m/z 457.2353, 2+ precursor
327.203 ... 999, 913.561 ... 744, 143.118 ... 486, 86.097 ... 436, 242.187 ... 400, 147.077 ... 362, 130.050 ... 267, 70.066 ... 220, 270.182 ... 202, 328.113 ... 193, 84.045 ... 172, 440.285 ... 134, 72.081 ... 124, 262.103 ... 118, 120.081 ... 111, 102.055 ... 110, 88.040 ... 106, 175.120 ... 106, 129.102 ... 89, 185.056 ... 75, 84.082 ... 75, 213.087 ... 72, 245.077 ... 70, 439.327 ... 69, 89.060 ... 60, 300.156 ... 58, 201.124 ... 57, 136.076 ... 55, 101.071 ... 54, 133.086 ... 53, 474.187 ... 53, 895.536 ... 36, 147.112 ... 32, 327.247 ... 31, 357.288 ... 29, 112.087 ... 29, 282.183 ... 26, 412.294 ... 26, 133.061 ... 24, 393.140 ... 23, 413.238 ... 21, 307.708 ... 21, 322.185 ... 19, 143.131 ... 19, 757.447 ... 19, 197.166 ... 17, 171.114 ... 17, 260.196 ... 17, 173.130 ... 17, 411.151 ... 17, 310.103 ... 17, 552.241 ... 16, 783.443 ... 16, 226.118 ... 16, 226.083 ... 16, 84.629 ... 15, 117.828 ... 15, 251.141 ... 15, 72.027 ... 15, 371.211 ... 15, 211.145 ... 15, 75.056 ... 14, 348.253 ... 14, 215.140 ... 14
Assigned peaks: P immonium at 70.066; V immonium at 72.081; Q-NH3 immonium at 84.045; L/I immonium at 86.097; D immonium at 88.040; Q immonium at 101.071; y1-NH3 at 130.050; a1 at 143.118; y1 at 147.077; b1 at 171.114; internal LP at 211.145; internal PD at 213.087; a2 at 242.187; y2-NH3 at 245.077; y2 at 262.103; b2 at 270.182; b3 at 327.203; internal PDD at 328.113; a4 at 412.294; b4 at 440.285; y4 at 474.187
Top hit: [+57.0215]-IVGLPDDQ
Match confidence: highly likely
PTMs: carbamidomethylation on the N-terminus | Molecular formula: C39H64N10O15 | Calculated monoisotopic mass: 912.4553 Da | Bond coverage: 6 of 7 | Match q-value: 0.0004

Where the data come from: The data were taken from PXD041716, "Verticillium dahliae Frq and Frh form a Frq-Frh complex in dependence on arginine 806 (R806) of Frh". The sample was prepared from Verticillium dahliae JR2. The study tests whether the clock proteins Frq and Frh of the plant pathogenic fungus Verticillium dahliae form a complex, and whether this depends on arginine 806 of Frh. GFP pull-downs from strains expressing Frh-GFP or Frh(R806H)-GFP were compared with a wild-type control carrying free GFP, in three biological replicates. For digestion, trypsin was used. Acquisition instrument: Q Exactive HF. Fragment m/z values are singly charged equivalents where a charge could be assigned, and as recorded otherwise.